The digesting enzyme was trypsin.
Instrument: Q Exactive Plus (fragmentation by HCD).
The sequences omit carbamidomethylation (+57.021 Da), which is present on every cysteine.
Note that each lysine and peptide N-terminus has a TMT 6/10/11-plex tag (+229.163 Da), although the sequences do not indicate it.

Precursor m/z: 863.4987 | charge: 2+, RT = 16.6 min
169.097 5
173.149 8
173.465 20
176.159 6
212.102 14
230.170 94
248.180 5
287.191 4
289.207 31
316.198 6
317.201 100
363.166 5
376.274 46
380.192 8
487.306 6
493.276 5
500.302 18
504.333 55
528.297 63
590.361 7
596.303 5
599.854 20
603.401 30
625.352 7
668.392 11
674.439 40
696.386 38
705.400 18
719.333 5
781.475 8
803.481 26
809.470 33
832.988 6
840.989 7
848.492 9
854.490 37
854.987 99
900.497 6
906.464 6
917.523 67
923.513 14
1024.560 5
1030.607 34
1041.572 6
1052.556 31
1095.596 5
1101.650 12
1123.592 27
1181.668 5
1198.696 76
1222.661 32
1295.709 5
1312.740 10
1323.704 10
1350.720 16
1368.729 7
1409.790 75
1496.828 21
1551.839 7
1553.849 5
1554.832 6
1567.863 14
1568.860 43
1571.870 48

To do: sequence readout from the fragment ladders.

Since the precursor at m/z 863.4987 has charge 2+, its neutral mass is 1724.983 Da.

The y-ion series, read from the C-terminus, with a start of 19.018 (water plus a proton):
y1 376.274: +357.256 = K(+229.16)
y2 504.333: +128.059 = Q
y3 603.401: +99.068 = V
y4 674.439: +71.038 = A
y5 803.481: +129.042 = E
y6 917.523: +114.042 = N
y7 1030.607: +113.084 = L/I
y8 1101.650: +71.043 = A
y9 1198.696: +97.046 = P
y10 1312.740: +114.044 = N
y11 1409.790: +97.050 = P
Going from the last y ion to the whole peptide (MH+): 316.20 = S with the terminal +229.16

The b-ion series, read from the N-terminus, with a start of 1.007 (one proton):
b1 317.201: +316.194 = S with the terminal +229.16
b3 528.297: +211.096 = a gap that could be N + P
b4 625.352: +97.055 = P
b5 696.386: +71.034 = A
b6 809.470: +113.084 = L/I
b7 923.513: +114.043 = N
b8 1052.556: +129.043 = E
b9 1123.592: +71.036 = A
b10 1222.661: +99.069 = V
b11 1350.720: +128.059 = Q
From the last b ion to the whole peptide (MH+, less water): 357.26 = K(+229.16)

Assigned peptide SPNPALNEAVQK, theoretical mass 1724.983 Da. The masses do not tell L from I, so that choice is not read from the ladders.

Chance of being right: 99%
Assigned peaks: {"317.201": "b1", "854.987": "parent-NH3++", "230.170": "tag ion", "1198.696": "y9", "1409.790": "y11", "917.523": "y6", "528.297": "b3", "504.333": "y2", "376.274": "y1", "674.439": "y4", "696.386": "b5", "854.490": "parent-H2O++", "1030.607": "y7", "809.470": "b6", "1222.661": "b10", "289.207": "a1", "1052.556": "b8", "603.401": "y3", "1123.592": "b9", "803.481": "y5", "599.854": "y9++", "705.400": "y11++", "500.302": "a3", "1350.720": "b11", "923.513": "b7", "212.102": "int(PN)", "1101.650": "y8", "668.392": "a5", "1312.740": "y10", "781.475": "a6", "380.192": "int(PNPA)", "625.352": "b4", "487.306": "y2-NH3", "900.497": "y6-NH3", "1181.668": "y9-NH3", "493.276": "int(PNPAL)", "1024.560": "a8", "1295.709": "y10-NH3", "1095.596": "a9", "169.097": "int(PA)", "596.303": "int(PALNEA)"}